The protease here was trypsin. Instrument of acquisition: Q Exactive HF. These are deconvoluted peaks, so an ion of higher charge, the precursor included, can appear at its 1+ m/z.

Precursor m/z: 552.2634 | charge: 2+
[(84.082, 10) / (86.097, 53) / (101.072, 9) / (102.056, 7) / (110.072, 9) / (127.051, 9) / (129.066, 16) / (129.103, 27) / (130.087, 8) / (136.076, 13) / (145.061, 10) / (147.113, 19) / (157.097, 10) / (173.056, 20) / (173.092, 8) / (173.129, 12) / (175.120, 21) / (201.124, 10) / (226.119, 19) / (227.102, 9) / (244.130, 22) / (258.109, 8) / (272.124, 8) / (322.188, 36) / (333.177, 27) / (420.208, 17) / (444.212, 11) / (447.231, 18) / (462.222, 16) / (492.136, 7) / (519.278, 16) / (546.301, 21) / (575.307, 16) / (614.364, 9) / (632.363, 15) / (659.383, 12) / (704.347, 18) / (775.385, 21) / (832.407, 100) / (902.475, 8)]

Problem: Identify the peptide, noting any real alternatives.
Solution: N(deam)GVGAEIEGEK 98%

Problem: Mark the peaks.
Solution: 84.08 = Imm-K-NH3; 86.10 = Imm-L/I; 101.07 = GA-CO internal; 102.06 = Imm-E; 129.07 = GA internal; 129.10 = y1-H2O; 130.09 = y1-NH3; 145.06 = a2; 147.11 = y1; 157.10 = GV internal; 173.06 = b2; 244.13 = a3; 258.11 = GAE internal; 272.12 = b3; 333.18 = y3; 444.21 = y4-H2O; 462.22 = y4; 575.31 = y5; 704.35 = y6; 775.39 = y7; 832.41 = y8

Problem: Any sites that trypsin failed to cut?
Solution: None present.

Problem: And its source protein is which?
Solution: Fructose-1,6-bisphosphatase (SMACR_03433, A0A8S8ZIH3), residues 7 to 17.